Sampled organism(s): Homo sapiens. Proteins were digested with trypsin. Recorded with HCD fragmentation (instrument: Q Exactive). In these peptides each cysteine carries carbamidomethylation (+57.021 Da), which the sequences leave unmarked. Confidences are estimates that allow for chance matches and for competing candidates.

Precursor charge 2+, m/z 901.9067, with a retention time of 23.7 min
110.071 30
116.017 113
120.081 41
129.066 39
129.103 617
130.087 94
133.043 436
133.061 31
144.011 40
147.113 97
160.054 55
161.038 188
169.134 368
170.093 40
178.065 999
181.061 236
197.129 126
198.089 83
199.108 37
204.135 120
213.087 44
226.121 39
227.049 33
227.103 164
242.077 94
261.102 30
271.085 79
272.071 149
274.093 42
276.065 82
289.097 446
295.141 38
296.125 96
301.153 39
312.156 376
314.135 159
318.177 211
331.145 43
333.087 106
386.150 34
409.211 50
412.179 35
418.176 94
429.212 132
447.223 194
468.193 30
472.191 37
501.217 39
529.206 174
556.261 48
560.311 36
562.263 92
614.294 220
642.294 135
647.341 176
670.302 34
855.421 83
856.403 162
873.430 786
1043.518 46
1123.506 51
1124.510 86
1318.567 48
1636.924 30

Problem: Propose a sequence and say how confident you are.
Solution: CQPVDCGIPESIENGK [99%]

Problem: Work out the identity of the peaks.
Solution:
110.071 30 n/a
116.017 113 n/a
120.081 41 n/a
129.066 39 n/a
129.103 617 y1-H2O
130.087 94 y1-NH3
133.043 436 a1
133.061 31 n/a
144.011 40 n/a
147.113 97 y1
160.054 55 n/a
161.038 188 n/a
169.134 368 n/a
170.093 40 n/a
178.065 999 n/a
181.061 236 n/a
197.129 126 n/a
198.089 83 n/a
199.108 37 n/a
204.135 120 y2
213.087 44 n/a
226.121 39 n/a
227.049 33 n/a
227.103 164 n/a
242.077 94 n/a
261.102 30 a2
271.085 79 b2-H2O
272.071 149 b2-NH3
274.093 42 n/a
276.065 82 n/a
289.097 446 b2
295.141 38 n/a
296.125 96 int PES-H2O
301.153 39 y3-NH3
312.156 376 int PVD
314.135 159 int PES
318.177 211 y3
331.145 43 int CGI
333.087 106 int DCG
386.150 34 b3
409.211 50 n/a
412.179 35 n/a
418.176 94 n/a
429.212 132 y4-H2O
447.223 194 y4
468.193 30 b4-NH3
472.191 37 n/a
501.217 39 n/a
529.206 174 int PVDCG
556.261 48 int PESIE
560.311 36 y5
562.263 92 n/a
614.294 220 n/a
642.294 135 int PVDCGI
647.341 176 y6
670.302 34 int PESIEN
855.421 83 y8-H2O
856.403 162 y8-NH3
873.430 786 y8
1043.518 46 y10
1123.506 51 n/a
1124.510 86 n/a
1318.567 48 n/a
1636.924 30 n/a

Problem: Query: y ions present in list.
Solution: y1, y2, y3, y4, y5, y6, y8 and y10.

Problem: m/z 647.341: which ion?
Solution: The ion at m/z 647.341 is y6, corresponding to the last 6 residues (SIENGK), charge 1+.

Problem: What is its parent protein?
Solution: Complement C1s subcomponent (C1S, P09871), residues 354 to 369.

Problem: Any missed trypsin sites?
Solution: Missed sites: 0.